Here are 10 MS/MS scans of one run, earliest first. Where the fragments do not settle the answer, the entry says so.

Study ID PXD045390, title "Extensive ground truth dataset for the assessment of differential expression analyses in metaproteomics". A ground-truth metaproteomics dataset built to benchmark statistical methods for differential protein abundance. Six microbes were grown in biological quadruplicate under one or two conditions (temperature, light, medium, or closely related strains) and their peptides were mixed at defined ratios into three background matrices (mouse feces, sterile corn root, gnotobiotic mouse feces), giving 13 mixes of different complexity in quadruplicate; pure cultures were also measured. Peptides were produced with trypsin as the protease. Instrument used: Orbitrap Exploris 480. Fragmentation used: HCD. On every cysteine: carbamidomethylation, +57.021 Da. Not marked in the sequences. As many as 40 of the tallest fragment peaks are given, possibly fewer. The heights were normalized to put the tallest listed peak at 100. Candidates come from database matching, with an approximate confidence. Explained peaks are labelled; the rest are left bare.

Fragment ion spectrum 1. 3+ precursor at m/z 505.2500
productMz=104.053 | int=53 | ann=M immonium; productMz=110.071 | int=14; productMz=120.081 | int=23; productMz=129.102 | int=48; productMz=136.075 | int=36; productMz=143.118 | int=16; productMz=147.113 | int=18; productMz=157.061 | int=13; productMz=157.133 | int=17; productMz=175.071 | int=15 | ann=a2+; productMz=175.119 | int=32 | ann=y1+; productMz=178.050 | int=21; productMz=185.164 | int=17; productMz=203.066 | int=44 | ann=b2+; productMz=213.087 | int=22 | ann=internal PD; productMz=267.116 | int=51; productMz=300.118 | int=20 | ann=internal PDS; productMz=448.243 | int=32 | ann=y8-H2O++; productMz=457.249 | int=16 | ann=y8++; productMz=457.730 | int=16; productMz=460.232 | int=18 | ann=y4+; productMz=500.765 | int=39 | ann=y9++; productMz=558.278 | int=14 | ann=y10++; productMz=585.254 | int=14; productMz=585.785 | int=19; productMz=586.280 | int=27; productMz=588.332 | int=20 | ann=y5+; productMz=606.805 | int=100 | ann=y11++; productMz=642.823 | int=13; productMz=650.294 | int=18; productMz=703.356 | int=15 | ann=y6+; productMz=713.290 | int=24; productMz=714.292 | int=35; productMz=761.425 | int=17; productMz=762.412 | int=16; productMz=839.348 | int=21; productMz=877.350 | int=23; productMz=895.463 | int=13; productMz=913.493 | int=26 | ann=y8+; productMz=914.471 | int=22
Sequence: SDVPDSPIDKGPMR
Match confidence: confident, 99%
Explained intensity: 46%; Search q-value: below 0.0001

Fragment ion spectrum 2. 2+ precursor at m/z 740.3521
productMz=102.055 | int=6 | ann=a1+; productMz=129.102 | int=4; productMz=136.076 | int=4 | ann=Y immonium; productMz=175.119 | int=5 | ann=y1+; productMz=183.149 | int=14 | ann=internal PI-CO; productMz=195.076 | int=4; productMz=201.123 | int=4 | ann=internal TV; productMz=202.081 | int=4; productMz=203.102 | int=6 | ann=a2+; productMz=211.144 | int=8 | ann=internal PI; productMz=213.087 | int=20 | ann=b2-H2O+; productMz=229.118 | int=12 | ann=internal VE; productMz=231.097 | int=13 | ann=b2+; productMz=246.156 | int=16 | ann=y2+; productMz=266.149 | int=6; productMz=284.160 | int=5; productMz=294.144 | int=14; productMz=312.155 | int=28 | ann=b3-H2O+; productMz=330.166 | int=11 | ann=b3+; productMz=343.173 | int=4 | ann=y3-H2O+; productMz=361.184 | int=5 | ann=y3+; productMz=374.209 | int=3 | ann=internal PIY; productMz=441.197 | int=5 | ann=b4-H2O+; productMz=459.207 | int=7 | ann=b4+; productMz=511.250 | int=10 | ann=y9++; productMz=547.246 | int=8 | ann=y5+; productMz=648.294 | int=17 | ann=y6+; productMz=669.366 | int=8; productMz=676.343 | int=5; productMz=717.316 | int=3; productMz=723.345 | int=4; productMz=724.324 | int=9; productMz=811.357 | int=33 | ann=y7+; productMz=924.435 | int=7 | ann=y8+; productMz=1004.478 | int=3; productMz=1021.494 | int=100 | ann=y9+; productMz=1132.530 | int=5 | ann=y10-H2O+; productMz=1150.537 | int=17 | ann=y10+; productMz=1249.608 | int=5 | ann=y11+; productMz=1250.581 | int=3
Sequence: ETVEPIYTADDAR
Match confidence: confident, 99%
Explained intensity: 84%; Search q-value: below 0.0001

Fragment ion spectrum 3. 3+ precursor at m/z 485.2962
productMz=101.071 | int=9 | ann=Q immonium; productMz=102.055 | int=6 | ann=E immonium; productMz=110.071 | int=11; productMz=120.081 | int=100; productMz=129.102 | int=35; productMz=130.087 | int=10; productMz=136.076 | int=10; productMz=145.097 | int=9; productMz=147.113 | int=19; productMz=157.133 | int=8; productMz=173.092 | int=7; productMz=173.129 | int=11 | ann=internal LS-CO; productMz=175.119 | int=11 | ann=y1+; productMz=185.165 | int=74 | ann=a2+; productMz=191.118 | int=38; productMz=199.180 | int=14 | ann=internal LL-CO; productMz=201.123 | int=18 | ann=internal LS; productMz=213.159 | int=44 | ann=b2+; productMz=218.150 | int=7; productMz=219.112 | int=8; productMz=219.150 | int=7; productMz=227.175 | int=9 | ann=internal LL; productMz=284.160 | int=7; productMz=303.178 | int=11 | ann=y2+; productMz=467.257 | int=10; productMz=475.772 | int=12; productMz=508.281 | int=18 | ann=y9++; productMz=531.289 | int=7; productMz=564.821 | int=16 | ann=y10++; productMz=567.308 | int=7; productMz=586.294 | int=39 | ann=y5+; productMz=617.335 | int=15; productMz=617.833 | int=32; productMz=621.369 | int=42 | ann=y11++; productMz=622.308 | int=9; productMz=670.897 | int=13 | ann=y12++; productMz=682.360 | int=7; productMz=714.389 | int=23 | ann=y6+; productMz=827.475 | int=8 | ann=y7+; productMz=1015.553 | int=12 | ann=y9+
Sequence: IVLLSTIKGPEQR
Match confidence: confident, 99%
Explained intensity: 50%; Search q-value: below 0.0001

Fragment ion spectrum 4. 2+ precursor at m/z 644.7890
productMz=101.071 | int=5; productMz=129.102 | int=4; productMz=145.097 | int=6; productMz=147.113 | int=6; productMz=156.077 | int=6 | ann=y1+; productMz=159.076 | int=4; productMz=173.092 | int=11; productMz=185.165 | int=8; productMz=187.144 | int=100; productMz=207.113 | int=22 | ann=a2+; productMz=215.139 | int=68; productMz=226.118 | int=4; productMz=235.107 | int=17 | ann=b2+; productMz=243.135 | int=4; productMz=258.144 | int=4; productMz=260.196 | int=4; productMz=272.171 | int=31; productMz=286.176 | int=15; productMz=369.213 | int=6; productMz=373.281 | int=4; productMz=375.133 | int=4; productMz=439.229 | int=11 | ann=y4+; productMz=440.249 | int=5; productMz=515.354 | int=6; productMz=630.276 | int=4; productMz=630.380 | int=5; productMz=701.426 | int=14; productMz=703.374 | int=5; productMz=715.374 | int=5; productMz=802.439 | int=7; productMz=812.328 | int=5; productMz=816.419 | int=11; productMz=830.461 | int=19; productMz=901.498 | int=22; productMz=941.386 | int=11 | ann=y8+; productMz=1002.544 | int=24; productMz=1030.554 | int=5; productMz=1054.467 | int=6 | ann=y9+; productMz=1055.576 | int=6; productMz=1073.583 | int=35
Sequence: SFLEDEEPSVH
Match confidence: probable, 90%
Explained intensity: 13%; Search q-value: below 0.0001
Likely interfering peptide: TLATAEADAAIIK/2 at m/z 644.36, with 147.113 is y1+; 215.139 is b2+; 260.196 is y2+; 286.176 is b3+; 373.281 is y3+; 515.354 is y5+; 630.380 is y6+; 830.461 is y8+; 901.498 is y9+; 1002.544 is y10+; 1073.583 is y11+

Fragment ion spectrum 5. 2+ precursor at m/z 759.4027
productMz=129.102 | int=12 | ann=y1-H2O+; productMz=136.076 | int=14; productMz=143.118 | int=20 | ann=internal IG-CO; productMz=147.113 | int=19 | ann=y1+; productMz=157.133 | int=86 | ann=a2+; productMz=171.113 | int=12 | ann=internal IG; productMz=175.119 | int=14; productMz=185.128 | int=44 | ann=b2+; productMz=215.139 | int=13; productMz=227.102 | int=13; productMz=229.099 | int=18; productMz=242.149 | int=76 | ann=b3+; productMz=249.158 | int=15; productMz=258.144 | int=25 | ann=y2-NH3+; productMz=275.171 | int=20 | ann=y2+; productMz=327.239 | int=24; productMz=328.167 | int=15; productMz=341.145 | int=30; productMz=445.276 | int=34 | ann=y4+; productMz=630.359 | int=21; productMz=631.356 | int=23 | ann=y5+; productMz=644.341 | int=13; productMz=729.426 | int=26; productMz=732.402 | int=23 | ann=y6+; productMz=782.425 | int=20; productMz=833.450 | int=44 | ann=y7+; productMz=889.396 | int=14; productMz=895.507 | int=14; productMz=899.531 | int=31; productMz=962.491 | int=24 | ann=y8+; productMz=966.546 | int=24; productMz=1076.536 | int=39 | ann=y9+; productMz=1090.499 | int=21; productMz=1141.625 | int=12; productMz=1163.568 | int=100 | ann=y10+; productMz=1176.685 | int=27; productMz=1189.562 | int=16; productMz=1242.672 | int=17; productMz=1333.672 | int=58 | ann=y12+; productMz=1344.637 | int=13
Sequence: AIGLSNETTWGIQK
Match confidence: confident, 99%
Explained intensity: 61%; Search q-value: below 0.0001

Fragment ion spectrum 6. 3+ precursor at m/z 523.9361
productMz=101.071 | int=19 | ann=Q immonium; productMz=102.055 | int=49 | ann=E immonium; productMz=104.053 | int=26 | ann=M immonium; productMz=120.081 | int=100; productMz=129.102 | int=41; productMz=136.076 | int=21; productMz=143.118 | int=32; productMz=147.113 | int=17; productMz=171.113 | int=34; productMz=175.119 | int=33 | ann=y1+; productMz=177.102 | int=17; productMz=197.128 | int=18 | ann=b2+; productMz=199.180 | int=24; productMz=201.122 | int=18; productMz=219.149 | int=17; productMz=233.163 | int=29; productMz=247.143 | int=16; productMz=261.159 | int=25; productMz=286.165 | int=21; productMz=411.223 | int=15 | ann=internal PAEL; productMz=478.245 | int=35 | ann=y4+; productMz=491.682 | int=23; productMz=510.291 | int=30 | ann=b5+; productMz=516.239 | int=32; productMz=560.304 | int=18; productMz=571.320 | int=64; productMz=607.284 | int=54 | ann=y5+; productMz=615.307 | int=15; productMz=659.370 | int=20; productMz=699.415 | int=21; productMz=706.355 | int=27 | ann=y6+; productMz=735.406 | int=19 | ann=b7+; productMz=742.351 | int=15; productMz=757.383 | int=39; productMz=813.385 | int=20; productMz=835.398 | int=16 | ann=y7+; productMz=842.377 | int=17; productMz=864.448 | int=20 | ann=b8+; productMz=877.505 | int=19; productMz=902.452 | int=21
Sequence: VPAELPQEVETAMR
Match confidence: confident, 99%
Explained intensity: 33%; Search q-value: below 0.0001

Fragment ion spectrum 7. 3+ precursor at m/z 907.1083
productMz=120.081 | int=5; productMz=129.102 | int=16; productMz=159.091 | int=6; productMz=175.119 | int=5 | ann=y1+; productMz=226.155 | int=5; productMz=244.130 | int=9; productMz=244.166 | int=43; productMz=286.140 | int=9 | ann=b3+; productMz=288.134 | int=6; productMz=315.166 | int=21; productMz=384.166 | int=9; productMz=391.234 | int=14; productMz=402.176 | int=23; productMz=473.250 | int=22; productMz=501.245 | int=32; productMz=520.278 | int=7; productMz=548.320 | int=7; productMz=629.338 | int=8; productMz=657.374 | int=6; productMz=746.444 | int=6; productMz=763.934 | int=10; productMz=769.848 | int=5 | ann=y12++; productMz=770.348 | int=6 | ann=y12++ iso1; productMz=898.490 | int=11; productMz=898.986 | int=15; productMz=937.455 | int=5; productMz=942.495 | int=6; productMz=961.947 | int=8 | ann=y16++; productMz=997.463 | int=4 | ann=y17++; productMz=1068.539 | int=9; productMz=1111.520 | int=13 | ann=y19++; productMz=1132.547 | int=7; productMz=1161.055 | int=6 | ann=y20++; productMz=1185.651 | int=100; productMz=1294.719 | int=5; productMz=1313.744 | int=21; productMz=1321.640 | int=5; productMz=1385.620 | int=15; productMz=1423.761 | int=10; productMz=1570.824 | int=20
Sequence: LDGLVNNAGIVDYPQRVDEMSEER
Match confidence: probable, 90%
Explained intensity: 10%; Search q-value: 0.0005
Likely interfering peptide: WTNVKPQVDLIEFPK/2 at m/z 907.50, with 244.166 is y2+; 288.134 is b2+; 391.234 is y3+; 402.176 is b3+; 501.245 is b4+; 520.278 is y4+; 629.338 is b5+; 746.444 is y6+; 1185.651 is y10+; 1294.719 is b11+; 1313.744 is y11+; 1423.761 is b12+; 1570.824 is b13+

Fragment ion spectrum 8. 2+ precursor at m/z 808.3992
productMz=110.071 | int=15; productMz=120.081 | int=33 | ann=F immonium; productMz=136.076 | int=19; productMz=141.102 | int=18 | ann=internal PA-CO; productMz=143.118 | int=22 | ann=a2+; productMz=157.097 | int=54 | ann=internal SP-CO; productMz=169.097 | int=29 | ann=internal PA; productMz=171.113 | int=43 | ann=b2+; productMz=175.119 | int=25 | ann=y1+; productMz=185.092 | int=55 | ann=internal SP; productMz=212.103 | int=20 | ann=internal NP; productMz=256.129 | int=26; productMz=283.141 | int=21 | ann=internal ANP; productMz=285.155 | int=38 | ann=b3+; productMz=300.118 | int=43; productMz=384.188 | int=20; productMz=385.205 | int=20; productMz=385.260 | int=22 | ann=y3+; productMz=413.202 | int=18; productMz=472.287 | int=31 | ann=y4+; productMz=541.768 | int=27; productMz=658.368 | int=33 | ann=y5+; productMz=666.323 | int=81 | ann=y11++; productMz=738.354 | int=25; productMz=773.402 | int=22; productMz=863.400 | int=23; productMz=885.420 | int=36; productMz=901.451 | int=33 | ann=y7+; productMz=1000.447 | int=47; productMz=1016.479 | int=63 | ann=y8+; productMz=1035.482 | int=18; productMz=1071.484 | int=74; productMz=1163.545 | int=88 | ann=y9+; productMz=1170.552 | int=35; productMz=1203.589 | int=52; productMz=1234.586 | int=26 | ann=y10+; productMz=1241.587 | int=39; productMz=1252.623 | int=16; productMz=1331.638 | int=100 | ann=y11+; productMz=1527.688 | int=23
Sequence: VANPAFDQDWSPLR
Match confidence: confident, 99%
Explained intensity: 58%; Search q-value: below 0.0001

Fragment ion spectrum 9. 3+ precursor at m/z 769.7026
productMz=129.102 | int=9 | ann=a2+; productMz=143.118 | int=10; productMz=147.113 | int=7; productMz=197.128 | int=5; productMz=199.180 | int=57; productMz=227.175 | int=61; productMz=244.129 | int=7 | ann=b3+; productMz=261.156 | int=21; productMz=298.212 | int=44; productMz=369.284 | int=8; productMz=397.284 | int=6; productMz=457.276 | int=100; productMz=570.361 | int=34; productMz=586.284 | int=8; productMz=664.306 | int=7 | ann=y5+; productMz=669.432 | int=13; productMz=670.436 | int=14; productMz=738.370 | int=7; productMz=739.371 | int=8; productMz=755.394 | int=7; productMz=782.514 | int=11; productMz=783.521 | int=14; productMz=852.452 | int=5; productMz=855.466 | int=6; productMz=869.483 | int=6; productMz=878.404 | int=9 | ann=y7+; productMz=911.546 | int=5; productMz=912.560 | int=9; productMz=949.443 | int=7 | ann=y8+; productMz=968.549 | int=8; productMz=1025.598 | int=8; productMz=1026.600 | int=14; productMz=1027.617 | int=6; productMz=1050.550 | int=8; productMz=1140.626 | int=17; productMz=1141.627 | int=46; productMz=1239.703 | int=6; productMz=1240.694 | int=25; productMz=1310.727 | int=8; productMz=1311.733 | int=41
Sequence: GVSIATPVFDGANEADVNDM(+15.99)LR
Match confidence: possible, 60%
Likely interfering peptide: LLAVDNELVLPVNK/2 at m/z 768.95, with 147.113 is y1+; 227.175 is b2+; 261.156 is y2+; 298.212 is b3+; 397.284 is b4+; 457.276 is y4+; 570.361 is y5+; 669.432 is y6+; 755.394 is b7+; 782.514 is y7+; 1025.598 is y9+; 1140.626 is y10+; 1310.727 is y12+

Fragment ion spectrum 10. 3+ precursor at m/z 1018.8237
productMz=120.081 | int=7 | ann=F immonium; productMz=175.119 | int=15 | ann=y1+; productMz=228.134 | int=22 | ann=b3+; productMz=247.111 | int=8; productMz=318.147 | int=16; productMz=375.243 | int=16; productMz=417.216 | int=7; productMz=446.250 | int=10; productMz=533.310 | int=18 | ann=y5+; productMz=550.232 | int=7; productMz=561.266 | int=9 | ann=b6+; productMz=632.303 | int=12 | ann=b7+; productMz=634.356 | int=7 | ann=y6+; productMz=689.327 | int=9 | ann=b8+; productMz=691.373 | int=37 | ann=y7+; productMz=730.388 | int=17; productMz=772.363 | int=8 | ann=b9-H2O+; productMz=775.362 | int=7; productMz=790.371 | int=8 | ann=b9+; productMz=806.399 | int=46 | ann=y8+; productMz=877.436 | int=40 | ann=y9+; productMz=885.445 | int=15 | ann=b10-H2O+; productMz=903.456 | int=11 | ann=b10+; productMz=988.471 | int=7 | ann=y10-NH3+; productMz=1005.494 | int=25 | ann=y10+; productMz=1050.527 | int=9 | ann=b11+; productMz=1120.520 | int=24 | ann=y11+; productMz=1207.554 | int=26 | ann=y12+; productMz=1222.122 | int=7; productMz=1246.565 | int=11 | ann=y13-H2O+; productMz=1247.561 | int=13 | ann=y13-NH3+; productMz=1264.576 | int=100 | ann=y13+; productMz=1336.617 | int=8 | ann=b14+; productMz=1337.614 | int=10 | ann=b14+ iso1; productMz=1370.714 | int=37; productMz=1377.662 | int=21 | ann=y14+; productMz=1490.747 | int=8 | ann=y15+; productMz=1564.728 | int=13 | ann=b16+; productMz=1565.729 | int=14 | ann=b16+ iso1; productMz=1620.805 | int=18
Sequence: GAVFADAGTLFGNDVELLGSDQADGTSASLR
Match confidence: confident, 99%
Explained intensity: 79%; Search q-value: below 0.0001
Likely interfering peptide: VM(+15.99)AVSYPALDLMPFRPVD/2 at m/z 1019.01, with 247.111 is b2+; 318.147 is b3+; 417.216 is b4+; 730.388 is y6+; 1370.714 is y12+; 1620.805 is y14+